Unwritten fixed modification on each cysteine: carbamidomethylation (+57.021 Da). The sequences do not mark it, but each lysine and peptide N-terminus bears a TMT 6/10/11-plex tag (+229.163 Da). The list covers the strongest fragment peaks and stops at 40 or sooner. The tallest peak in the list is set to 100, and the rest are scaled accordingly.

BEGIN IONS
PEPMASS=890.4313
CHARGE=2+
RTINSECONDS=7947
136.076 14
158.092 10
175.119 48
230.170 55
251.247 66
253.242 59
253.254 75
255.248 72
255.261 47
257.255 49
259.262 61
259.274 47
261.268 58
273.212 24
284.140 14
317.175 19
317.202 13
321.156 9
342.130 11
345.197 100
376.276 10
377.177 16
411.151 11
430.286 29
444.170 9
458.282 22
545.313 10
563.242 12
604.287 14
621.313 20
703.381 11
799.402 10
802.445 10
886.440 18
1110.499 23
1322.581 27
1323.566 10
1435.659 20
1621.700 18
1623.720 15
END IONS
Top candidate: DIPDESICPWYR - 99%
Error: -1.1 ppm
Intensity explained: 39%
Bonds covered: 7 of 11
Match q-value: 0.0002
From protein: Peptide chain release factor subunit 3 (MGAL_10B041254, A0A8B6GPZ6)
Location: 356-367
Organism: Mytilus galloprovincialis
Neutral mass: 1778.848 Da
Order not fixed by the main ion series: P3-D4, I7-C8, P9-Y11
Ions assigned: y1 at 175.119 | y4 at 621.313 | y8 at 1110.499 | y10 at 1322.581 | y11 at 1435.659 | b1 at 345.197 | b2 at 458.282 | b5 at 799.402 | b6 at 886.440 | y1-NH3 at 158.092 | y2-NH3 at 321.156 | y4-NH3 at 604.287 | a1 at 317.202 | a2 at 430.286 | internal-PDE at 342.130 | internal-CPW at 444.170 | imm(Y) at 136.076 | whole tag at 230.170

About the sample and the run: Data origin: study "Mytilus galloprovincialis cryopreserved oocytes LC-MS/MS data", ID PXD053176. Sample species: Mytilus galloprovincialis. Digestion protease: trypsin. The experiment used LTQ Orbitrap Elite as its mass spectrometer.